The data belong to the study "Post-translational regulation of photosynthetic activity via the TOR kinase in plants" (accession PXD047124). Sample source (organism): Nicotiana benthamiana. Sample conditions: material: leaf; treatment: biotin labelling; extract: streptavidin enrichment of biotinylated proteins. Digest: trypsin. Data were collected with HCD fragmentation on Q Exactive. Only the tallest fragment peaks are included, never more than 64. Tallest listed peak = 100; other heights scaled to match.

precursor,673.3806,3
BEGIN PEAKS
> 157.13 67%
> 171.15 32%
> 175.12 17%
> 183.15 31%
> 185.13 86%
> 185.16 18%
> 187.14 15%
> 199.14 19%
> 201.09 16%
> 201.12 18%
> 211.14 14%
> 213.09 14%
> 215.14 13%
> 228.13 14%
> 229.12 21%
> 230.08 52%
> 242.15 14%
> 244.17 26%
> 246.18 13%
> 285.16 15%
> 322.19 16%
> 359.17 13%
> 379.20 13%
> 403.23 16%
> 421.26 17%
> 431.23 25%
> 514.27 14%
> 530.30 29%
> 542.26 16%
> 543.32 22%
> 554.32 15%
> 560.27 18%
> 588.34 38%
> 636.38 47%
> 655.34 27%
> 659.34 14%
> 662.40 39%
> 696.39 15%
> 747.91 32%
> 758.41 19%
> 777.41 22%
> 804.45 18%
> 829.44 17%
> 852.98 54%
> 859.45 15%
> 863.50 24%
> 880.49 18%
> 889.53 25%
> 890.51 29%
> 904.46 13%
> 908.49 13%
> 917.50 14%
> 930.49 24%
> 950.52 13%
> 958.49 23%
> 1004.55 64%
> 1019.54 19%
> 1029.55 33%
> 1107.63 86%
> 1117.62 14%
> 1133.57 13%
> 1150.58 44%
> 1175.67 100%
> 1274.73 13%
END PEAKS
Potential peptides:
1. LAEPLGYVPKEDILYAVK: highly likely
Calculated monoisotopic mass: 2017.1136 Da | Precursor mass error: +3.2 ppm | Intensity explained: 32% | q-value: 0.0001 | Residues the ladder does not order: L1-A2, G6-Y7, P9-K10, E11-A16, V17-K18
Peak identities:
246.18: y2
950.52: y8
1175.67: y10
588.34: y10(2+)
1274.73: y11
747.91: y13(2+)
804.45: y14(2+)
852.98: y15(2+)
917.50: y16(2+)
185.13: b2
908.49: y16-H2O(2+)
157.13: a2
431.23: internal PLGY
530.30: internal PLGYV
696.39: internal PKEDIL